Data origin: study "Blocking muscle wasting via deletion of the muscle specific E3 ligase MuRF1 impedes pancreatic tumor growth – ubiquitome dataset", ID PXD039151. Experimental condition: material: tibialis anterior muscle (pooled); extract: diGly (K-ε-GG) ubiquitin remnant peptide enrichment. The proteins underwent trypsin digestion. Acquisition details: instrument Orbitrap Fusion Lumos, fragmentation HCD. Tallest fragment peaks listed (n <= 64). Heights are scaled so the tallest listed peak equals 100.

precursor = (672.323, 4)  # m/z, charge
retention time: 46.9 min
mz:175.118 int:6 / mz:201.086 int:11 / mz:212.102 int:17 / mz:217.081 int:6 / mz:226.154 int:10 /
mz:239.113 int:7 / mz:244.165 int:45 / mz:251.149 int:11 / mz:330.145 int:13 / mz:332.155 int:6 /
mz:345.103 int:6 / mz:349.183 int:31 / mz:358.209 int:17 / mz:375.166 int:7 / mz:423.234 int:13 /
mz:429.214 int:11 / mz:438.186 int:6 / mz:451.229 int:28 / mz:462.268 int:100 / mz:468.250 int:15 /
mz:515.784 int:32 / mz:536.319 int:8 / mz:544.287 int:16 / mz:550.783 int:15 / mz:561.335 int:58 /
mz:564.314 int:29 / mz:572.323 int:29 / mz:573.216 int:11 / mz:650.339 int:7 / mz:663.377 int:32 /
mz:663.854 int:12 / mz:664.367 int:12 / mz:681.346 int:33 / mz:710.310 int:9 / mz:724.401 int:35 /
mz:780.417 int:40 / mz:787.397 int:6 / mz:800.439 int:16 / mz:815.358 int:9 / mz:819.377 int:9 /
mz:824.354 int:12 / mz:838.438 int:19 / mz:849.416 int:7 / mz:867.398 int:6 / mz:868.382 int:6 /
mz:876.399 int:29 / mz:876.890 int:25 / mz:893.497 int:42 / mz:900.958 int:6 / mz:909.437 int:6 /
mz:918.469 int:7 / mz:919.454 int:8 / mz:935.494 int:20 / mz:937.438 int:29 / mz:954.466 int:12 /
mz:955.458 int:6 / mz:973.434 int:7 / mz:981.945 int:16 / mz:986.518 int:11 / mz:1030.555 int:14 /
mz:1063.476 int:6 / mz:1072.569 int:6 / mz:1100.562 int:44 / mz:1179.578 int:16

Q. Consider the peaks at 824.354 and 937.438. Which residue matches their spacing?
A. Here the gap is 113.084, a match for leucine or isoleucine (L/I) with its residue mass of 113.084.

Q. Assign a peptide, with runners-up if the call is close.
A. TDLNHENLK(+114.04)GGDDLDPNYVLSSR
Confidence: very high

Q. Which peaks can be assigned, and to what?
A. 175.118 (y1); 349.183 (y3); 462.268 (y4); 561.335 (y5); 724.401 (y6); 838.438 (y7); 935.494 (y8); 468.250 (y8^2); 217.081 (b2); 710.310 (b6); 824.354 (b7); 937.438 (b8); 1179.578 (b9); 876.399 (b15^2); 981.945 (b17^2); 1063.476 (b18^2); 332.155 (y3-NH3); 918.469 (y8-NH3); 867.398 (b15-H2O^2); 973.434 (b17-NH3^2); 909.437 (a8); 345.103 (internal GGDD); 375.166 (internal PNY)

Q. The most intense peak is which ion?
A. The signal at m/z 462.268 is annotated y4: the last 4 residues (LSSR), charge 1+.

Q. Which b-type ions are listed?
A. b2, b6, b7, b8, b9, b15, b17 and b18.

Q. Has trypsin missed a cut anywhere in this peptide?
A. No missed cleavages.

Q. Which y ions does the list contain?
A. y1, y3, y4, y5, y6, y7 and y8.